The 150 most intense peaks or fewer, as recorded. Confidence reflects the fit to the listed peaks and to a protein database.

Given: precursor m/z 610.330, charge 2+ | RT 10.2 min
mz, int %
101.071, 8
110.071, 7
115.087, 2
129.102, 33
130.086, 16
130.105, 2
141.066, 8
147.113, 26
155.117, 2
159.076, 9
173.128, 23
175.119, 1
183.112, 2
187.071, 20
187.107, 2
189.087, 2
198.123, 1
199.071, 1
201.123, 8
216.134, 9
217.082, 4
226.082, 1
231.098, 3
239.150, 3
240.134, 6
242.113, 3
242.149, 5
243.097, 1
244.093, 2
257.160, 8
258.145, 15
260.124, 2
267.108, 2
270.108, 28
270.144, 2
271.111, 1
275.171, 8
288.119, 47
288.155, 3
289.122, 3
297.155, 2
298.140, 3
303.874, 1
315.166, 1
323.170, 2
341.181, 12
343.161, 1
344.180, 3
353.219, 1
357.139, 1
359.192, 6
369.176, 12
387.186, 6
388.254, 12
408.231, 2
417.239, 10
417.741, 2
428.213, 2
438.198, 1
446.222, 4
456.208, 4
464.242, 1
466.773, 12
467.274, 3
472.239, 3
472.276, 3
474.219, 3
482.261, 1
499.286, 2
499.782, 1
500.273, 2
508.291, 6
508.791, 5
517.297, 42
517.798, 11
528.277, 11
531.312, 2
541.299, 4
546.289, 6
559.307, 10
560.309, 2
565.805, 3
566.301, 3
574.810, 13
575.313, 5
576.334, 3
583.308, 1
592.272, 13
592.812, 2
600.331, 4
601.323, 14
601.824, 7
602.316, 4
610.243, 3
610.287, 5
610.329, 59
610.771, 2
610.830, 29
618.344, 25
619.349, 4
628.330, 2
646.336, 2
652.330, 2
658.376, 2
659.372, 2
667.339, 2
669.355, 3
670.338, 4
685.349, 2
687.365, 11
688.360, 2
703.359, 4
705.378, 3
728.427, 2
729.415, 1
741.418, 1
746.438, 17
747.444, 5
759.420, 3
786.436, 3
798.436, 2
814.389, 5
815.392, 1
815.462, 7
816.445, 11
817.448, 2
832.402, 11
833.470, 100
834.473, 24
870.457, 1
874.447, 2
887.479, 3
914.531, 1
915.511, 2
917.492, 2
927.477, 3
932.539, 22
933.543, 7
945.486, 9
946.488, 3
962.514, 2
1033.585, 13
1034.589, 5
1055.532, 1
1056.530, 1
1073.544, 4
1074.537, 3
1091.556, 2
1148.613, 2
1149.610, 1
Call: ADTVSKTELQK (firm, 99%)
Mods: none
Molecular formula: C51H90N14O20
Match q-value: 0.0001
From protein: Septin-10 (SEPTIN10, Q9P0V9)
Residues: 210-220
Assignments: y1 (147.113) | y2 (275.171) | y3 (388.254) | y4 (517.297) | y5 (618.344) | y6 (746.438) | y7 (833.470) | y7(2+) (417.239) | y8 (932.539) | y8(2+) (466.773) | y9 (1033.585) | y10 (1148.613) | y10(2+) (574.810) | b2 (187.071) | b3 (288.119) | b4 (387.186) | b5 (474.219) | b6 (602.316) | b7 (703.359) | b8 (832.402) | b9 (945.486) | b10 (1073.544) | y1-H2O (129.102) | y1-NH3 (130.086) | y2-H2O (257.160) | y2-NH3 (258.145) | y4-H2O (499.286) | y4-NH3 (500.273) | y5-H2O (600.331) | y6-H2O (728.427) | y6-NH3 (729.415) | y7-H2O (815.462) | y7-NH3 (816.445) | y7-H2O(2+) (408.231) | y8-H2O (914.531) | y8-NH3 (915.511) | y9-H2O(2+) (508.291) | y10-H2O(2+) (565.805) | b3-H2O (270.108) | b4-H2O (369.176) | b5-H2O (456.208) | b7-H2O (685.349) | b8-H2O (814.389) | b9-H2O (927.477) | b9-H2O(2+) (464.242) | b10-H2O (1055.532) | a2 (159.076) | a3 (260.124) | a4 (359.192) | a5 (446.222) | a9 (917.492) | p-H2O(2+) (601.323) | p(2+) (610.329) | int(TV-CO) (173.128) | int(TV-H2O) (183.112) | int(VS) (187.107) | int(DT-CO) (189.087) | int(SK-H2O) (198.123) | int(DT-H2O) (199.071) | int(TV) (201.123) | int(SK) (216.134) | int(DT) (217.082) | int(TE) (231.098) | int(LQ) (242.149) | int(TVS-H2O) (270.144) | int(TVS) (288.155) | int(TEL) (344.180) | int(TELQ) (472.239) | int(KTEL) (472.276) | imm Q (101.071) | y1-H2O 13C (130.105) | b3-H2O 13C (271.111) | b3 13C (289.122) | y7(2+) 13C (417.741) | y8(2+) 13C (467.274) | y9-H2O(2+) 13C (508.791) | y10-H2O(2+) 13C (566.301) | y10(2+) 13C (575.313) | p-H2O(2+) 13C (601.824) | p(2+) 13C (610.830) | y5 13C (619.349) | y6 13C (747.444) | b8-H2O 13C (815.392) | y7-NH3 13C (817.448) | y7 13C (834.473) | y8 13C (933.543) | b9 13C (946.488) | y9 13C (1034.589) | y10 13C (1149.610)

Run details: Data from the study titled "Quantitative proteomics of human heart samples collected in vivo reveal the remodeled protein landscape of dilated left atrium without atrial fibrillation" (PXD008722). Species of origin: Homo sapiens. Sample conditions: material: right atrium biopsy; clinical group: mitral valve regurgitation; fraction: 9. Peptides were generated by digestion with trypsin. Instrument: Q Exactive; fragmentation: HCD.